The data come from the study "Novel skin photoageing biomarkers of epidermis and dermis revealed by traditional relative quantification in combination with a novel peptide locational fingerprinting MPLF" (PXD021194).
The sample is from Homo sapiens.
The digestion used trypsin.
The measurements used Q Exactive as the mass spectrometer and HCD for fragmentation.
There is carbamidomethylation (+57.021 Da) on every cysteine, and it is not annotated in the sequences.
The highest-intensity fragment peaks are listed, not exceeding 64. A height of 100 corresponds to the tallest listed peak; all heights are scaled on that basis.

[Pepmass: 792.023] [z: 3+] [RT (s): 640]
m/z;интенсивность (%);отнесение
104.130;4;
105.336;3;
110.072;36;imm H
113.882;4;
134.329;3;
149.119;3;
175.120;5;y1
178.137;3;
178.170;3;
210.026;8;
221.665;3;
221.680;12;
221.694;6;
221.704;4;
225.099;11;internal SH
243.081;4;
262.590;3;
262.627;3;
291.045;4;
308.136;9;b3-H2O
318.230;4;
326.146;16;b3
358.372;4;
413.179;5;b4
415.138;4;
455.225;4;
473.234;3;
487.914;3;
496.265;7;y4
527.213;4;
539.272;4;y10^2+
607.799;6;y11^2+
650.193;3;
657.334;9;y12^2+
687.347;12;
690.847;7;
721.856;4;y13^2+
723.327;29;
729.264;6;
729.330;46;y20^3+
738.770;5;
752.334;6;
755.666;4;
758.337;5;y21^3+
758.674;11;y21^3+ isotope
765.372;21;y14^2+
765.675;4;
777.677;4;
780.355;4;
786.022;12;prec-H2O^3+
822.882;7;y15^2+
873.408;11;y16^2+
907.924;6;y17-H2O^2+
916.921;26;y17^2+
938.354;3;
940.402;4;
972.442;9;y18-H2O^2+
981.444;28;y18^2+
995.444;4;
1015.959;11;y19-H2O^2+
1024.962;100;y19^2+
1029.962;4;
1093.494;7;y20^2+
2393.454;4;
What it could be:
#1 TSHSESTDSEVHSGGSHRPHSR - confident, 99%
Elemental formula: C93H144N36O38; Theoretical neutral mass: 2373.0442 Da; Backbone bonds with an ion: 14 of 21; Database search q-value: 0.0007; Source protein: Filaggrin-2 (FLG2, Q5D862); Residues: 1574-1595; Precursor neutral mass: 2373.047 Da; Residues the ladder does not order: S13-R18, P19-S21